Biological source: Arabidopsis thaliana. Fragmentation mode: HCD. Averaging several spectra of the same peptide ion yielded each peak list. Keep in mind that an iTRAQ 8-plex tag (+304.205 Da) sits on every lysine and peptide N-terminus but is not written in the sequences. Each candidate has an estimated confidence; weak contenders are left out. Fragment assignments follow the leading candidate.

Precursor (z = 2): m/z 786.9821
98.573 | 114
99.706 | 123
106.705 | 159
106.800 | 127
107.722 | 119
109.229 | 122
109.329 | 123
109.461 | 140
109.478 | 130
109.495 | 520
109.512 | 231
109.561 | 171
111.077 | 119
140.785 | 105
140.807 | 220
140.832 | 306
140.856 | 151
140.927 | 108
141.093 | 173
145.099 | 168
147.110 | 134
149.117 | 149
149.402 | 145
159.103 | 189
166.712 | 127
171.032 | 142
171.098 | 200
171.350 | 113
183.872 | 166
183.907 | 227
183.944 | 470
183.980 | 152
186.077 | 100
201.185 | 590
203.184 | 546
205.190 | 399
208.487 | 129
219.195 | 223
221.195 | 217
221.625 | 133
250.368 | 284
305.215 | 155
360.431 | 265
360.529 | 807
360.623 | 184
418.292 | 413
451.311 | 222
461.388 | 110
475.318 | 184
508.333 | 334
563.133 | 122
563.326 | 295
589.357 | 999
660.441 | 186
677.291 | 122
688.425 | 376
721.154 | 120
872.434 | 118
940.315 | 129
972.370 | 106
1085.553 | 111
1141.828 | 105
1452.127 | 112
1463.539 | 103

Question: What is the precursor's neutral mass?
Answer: Using (m/z − 1.00728) × 2, the mass is 1571.950 Da.

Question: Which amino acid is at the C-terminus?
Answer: Lysine [K].

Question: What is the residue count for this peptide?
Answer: A total of 9 residues.

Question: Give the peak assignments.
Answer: 451.311 -> y1 +K, 508.333 -> y2 +G, 418.292 -> b1 +L, 475.318 -> b2 +G, 589.357 -> b3 +N, 688.425 -> b4 +V, 305.215 -> cleaved tag

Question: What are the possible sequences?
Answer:
  LGNVYTIGK [99%]

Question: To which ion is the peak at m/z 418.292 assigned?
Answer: The peak at m/z 418.292 comes from b1, that is, the first residue (L), charge 1+.

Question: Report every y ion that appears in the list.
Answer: y1 and y2.